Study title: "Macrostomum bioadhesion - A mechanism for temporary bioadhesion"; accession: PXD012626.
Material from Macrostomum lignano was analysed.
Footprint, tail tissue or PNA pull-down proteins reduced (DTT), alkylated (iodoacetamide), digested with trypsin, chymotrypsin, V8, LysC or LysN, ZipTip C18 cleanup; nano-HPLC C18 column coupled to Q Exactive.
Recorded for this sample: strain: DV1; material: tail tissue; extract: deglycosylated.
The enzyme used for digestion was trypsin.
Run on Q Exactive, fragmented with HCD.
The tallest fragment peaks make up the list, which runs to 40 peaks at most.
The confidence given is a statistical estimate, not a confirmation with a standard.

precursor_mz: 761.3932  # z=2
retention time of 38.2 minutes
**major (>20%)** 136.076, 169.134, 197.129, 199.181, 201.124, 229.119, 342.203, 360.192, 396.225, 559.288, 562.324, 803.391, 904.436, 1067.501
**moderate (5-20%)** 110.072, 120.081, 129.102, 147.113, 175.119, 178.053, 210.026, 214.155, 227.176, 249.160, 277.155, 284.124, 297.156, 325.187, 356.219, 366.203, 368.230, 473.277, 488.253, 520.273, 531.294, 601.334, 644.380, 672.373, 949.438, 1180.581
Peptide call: VELLYTPADGSAASK
Probability: 99%
Mods: none
Monoisotopic mass: 1520.7722 Da
Explained intensity: 57%
Bonds covered: 7 of 14
Order taken from the database: V1-E2, P7-D9, G10-S14
Fragment matches:
y1 147.11
y6 520.27
y9 803.39
y10 904.44
y11 1067.50
y12 1180.58
b2 229.12
b3 342.20
y1-18 129.10
a2 201.12
int LL-28 199.18
int LL 227.18
int LY-28 249.16
int LY 277.16
int PAD 284.12
int ELL 356.22
imm Y 136.08